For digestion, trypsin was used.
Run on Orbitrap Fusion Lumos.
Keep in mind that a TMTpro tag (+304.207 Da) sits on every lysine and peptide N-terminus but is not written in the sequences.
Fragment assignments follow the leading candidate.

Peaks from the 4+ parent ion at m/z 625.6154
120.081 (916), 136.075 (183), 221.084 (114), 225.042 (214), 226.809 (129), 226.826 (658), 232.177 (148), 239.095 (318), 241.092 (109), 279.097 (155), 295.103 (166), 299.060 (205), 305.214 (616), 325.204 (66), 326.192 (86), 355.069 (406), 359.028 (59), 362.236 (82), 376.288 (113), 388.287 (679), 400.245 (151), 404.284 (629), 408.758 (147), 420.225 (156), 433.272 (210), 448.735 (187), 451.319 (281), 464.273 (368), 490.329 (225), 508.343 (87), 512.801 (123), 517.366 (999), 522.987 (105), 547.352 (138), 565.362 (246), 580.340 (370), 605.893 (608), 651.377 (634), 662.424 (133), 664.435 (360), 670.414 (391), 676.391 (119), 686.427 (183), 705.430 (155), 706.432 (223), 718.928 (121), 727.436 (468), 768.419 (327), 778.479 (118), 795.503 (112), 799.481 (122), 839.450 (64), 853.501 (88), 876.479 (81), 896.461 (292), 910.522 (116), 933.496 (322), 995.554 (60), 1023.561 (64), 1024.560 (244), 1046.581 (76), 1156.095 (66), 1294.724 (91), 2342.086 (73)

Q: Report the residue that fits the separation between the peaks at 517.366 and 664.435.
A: Taking the difference yields 147.069, in agreement with phenylalanine (F), residue mass 147.068.

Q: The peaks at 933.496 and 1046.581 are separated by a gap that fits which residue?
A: gap=113.085; residue=leucine or isoleucine (L/I); residue mass=113.084

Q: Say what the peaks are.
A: 876.48 [y4], 933.50 [y5 +G], 1046.58 [y6 +I], 404.28 [b1 +V], 517.37 [b2 +I], 664.44 [b3 +F], 778.48 [b4 +N], 605.89 [b5++ +K], 670.41 [b6++ +E], 727.44 [b7++ +N], 718.93 [b7-NH3++], 376.29 [a1], 676.39 [NKE internal], 768.42 [GKYD internal], 120.08 [imm. F], 136.08 [imm. Y], 305.21 [intact tag]

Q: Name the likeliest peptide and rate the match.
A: VIFNKENIGKYDF [secure, 99%]

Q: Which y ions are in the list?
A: y4, y5 and y6.